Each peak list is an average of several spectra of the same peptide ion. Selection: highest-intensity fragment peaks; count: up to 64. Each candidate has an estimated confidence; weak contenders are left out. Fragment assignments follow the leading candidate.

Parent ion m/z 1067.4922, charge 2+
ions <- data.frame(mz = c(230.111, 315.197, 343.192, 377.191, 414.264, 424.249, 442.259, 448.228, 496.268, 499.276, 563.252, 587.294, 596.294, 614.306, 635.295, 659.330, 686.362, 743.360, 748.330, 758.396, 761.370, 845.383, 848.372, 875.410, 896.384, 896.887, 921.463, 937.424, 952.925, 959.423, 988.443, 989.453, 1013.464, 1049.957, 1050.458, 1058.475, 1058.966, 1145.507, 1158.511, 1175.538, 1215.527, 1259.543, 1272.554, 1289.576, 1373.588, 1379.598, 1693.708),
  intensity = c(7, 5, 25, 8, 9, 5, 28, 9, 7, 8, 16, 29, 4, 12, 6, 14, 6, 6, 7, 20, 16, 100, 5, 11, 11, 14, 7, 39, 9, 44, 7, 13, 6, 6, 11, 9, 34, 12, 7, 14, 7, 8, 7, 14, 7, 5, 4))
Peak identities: b3 = 230.111, a4 = 315.197, b4 = 343.192, y3 = 377.191, a5 = 414.264, b5-18 = 424.249, b5 = 442.259, y4 = 448.228, b6 = 499.276, y5 = 563.252, b7-18 = 596.294, b7 = 614.306, b8-18 = 743.360, y7 = 748.330, b8 = 761.370, y8 = 845.383, b9 = 875.410, y16^2 = 896.384, y16^2 13C = 896.887, y17^2 = 952.925, y9 = 959.423, y18^2 = 988.443, b10 = 989.453, prec-18^2 = 1058.475, prec-17^2 = 1058.966, y10 = 1145.507, b11-17 = 1158.511, b11 = 1175.538, y11 = 1259.543, b12-17 = 1272.554, b12 = 1289.576, y12 = 1373.588
Putative peptide: SAALVGDFNNWNPNADAMAR, confident
PTMs: none; Bond coverage: 15 of 19

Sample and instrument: Taxonomy: Zea mays. The technique used to fragment the peptides was CID.